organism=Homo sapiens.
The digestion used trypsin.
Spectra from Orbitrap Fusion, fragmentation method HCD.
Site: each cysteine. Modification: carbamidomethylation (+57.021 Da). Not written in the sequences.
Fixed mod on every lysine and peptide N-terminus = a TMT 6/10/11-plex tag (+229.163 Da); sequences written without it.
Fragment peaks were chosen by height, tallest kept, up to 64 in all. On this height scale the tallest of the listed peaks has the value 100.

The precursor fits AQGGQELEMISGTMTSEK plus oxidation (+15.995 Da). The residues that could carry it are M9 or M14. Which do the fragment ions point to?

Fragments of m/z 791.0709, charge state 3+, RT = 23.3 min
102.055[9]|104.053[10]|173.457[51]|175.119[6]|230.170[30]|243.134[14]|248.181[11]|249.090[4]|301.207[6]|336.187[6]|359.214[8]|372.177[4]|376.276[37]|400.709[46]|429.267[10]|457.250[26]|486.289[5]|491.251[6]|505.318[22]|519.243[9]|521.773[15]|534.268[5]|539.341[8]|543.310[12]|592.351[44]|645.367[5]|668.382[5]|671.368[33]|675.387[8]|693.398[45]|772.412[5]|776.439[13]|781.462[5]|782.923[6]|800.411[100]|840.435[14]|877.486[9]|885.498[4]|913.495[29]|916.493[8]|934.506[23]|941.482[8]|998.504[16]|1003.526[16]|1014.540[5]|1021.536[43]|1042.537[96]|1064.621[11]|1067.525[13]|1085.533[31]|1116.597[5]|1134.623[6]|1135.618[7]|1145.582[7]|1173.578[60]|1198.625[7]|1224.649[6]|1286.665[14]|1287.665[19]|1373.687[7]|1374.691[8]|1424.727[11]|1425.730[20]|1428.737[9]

The ions y7 at 998.504, y8 at 1085.533 and b9 at 1173.578 fit M14 and not M9. Site assignment: M14 (AQGGQELEMISGTM[+15.9949]TSEK).

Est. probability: 99%
Peak identities: 376.276 y1; 505.318 y2; 592.351 y3; 693.398 y4; 840.435 y5; 941.482 y6; 998.504 y7; 1085.533 y8; 1198.625 y9; 301.207 b1; 429.267 b2; 486.289 b3; 543.310 b4; 671.368 b5; 800.411 b6; 913.495 b7; 1042.537 b8; 1173.578 b9; 1286.665 b10; 1373.687 b11; 675.387 y4-H2O; 776.439 y5-CH4SO; 877.486 y6-CH4SO; 934.506 y7-CH4SO; 1021.536 y8-CH4SO; 1067.525 y8-H2O; 534.268 y8-H2O²⁺; 1134.623 y9-CH4SO; 772.412 a6; 885.498 a7; 1014.540 a8; 1145.582 a9; 243.134 internal EL; 249.090 internal TM[+15.9949]; 372.177 internal ELE; 102.055 imm(E); 104.053 imm(M); 230.170 whole tag; 1135.618 y9-CH4SO 13C; 1287.665 b10 13C; 1374.691 b11 13C